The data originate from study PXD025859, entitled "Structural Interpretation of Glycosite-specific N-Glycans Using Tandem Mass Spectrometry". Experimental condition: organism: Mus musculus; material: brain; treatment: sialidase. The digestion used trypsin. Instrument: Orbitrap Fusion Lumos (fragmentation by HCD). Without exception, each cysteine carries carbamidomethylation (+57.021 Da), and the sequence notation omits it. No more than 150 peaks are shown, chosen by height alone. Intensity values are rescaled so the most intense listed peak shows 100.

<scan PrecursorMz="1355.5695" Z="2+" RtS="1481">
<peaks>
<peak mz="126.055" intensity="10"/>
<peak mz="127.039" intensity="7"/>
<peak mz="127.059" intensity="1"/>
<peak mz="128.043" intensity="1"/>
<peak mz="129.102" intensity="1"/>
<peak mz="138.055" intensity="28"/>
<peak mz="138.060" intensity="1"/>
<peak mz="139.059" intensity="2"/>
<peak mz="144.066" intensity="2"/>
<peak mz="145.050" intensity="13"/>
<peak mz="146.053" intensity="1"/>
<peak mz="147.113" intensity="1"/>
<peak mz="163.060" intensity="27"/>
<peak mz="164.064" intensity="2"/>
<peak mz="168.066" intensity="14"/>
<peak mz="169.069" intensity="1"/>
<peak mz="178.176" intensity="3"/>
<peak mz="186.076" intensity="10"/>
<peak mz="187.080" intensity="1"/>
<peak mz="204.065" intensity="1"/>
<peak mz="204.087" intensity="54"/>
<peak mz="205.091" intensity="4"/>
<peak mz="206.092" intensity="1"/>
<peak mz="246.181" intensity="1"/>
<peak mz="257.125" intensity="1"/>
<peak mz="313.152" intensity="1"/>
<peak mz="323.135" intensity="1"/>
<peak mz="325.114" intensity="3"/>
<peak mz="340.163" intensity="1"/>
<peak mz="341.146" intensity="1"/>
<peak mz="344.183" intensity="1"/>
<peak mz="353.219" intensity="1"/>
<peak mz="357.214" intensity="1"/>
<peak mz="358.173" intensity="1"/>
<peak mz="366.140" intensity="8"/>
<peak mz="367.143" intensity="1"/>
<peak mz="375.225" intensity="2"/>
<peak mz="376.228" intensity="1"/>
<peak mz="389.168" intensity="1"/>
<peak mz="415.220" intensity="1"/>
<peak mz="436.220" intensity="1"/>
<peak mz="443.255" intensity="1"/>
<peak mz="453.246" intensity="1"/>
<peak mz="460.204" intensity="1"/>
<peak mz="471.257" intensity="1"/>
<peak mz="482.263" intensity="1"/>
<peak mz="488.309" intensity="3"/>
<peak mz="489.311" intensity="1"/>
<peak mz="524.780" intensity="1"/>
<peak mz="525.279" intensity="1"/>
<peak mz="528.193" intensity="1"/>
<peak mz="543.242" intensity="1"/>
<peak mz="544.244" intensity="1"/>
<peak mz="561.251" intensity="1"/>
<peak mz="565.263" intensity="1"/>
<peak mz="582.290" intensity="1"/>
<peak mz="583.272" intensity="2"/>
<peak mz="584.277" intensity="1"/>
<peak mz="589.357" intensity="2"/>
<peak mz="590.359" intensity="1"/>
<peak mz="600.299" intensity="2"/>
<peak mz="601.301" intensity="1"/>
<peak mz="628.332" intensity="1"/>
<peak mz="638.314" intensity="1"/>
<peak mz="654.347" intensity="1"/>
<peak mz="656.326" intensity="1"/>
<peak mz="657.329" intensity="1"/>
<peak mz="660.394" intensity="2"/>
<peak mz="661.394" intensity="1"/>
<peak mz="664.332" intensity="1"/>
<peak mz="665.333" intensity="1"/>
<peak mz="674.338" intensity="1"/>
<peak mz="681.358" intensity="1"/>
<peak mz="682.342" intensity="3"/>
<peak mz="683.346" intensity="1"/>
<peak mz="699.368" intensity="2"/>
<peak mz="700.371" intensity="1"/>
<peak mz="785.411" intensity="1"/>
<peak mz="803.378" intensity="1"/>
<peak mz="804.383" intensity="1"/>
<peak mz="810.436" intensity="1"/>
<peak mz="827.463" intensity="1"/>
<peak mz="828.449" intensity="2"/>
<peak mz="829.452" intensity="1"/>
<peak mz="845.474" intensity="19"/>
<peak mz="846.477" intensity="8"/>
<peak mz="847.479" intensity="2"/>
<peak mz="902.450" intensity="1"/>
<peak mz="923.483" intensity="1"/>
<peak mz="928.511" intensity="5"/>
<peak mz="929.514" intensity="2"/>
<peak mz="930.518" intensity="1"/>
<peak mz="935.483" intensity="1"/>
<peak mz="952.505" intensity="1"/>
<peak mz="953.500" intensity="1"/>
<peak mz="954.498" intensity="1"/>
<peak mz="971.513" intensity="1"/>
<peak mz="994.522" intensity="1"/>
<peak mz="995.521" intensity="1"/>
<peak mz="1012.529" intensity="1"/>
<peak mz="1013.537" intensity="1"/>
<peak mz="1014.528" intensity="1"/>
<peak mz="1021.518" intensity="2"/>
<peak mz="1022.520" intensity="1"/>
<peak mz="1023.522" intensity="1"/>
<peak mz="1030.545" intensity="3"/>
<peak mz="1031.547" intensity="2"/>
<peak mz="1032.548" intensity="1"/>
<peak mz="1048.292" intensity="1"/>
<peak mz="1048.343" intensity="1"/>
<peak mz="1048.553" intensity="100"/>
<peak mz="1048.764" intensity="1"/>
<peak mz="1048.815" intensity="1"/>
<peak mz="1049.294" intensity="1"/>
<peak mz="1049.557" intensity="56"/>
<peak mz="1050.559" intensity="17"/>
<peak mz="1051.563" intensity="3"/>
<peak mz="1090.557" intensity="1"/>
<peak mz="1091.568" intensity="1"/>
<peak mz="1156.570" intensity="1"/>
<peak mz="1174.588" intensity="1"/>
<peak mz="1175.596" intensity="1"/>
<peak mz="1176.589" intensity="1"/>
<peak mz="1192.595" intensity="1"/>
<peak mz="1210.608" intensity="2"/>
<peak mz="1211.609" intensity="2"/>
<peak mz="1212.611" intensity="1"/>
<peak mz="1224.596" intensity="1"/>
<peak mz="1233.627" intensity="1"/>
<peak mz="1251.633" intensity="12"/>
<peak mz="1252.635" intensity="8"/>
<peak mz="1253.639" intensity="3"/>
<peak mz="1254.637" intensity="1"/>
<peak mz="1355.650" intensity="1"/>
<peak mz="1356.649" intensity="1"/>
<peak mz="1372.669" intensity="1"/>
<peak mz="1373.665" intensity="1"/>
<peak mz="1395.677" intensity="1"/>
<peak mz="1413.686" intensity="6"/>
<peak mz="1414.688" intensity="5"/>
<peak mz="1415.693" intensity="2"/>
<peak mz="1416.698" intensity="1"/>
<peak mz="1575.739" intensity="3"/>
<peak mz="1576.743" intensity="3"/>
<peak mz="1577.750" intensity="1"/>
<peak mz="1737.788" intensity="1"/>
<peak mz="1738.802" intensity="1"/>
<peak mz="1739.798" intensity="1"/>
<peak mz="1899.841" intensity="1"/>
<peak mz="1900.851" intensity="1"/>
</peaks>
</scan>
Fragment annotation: y2 246.181; y3 375.225; y4 488.309; y5 589.357; y6 660.394; b6 600.299; b7 699.368; y1-H2O 129.102; y3-H2O 357.214; b5-H2O 453.246; b6-H2O 582.290; b6-NH3 583.272; b7-H2O 681.358; b7-NH3 682.342; HexNAc fragment 138.055; HexNAc fragment 144.066; HexNAc-2H2O 168.066; HexNAc-H2O 186.076; HexNAc 204.087; HexHexNAc 366.140; Hex2HexNAc 528.193; Y0 845.474; Y1 1048.553; Y2 1251.633; Y3 1413.686; Y4 1575.739; Y5 1737.788; TIE internal 344.183; ATIE internal 415.220; HexNAc fragment iso1 139.059; HexNAc-2H2O iso1 169.069; HexNAc-H2O iso1 187.080; HexNAc iso1 205.091; HexNAc iso2 206.092; HexHexNAc iso1 367.143; y3 iso1 376.228; y4 iso1 489.311; b6-NH3 iso1 584.277; y5 iso1 590.359; b6 iso1 601.301; y6 iso1 661.394; b7-NH3 iso1 683.346; b7 iso1 700.371; Y0 iso1 846.477; Y0 iso2 847.479; Y2 iso1 1252.635; Y2 iso2 1253.639; Y2 iso3 1254.637; Y3 iso1 1414.688; Y3 iso2 1415.693; Y3 iso3 1416.698; Y4 iso1 1576.743; Y4 iso2 1577.750; Y5 iso1 1738.802; Y5 iso2 1739.798
First choice: ANATIEVK carrying about 1865 Da of N-glycan of unsettled composition, 0.90